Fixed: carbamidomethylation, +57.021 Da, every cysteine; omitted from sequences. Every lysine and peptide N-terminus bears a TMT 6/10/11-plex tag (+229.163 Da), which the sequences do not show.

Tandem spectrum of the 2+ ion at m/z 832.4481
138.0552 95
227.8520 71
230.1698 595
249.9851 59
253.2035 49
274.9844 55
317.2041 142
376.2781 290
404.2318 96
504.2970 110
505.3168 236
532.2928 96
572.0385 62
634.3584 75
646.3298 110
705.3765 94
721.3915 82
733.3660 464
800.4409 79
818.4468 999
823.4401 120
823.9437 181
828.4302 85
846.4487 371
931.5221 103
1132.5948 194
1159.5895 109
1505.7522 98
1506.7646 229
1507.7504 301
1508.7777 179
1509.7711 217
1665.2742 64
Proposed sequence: SSQGGSLPSEEK (prob. 0.99)
Molecular formula: C64[13C]8H120N16[15N]2O26
Calculated monoisotopic mass: 1662.8830 Da
Precursor mass error: -0.8 ppm
Matched intensity: 74%
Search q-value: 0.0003
Source protein: Secretogranin-1 (CHGB, P05060)
Stretches of unproven order: none
Fragment matches:
ion	m/z
tag ion	230.1698
b1	317.2041
y1	376.2781
b2	404.2318
a3	504.2970
y2	505.3168
b3	532.2928
y3	634.3584
b5	646.3298
y4	721.3915
b6	733.3660
y5-H2O	800.4409
y5	818.4468
parent-H2O²⁺	823.4401
parent-NH3²⁺	823.9437
b7-H2O	828.4302
b7	846.4487
y6	931.5221
y9	1132.5948
b10	1159.5895

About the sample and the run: Species of origin: Homo sapiens. Recorded for this sample: material: vitreous humor. The proteins had been digested by trypsin. The measurements used Orbitrap Exploris 480 as the mass spectrometer and HCD for fragmentation.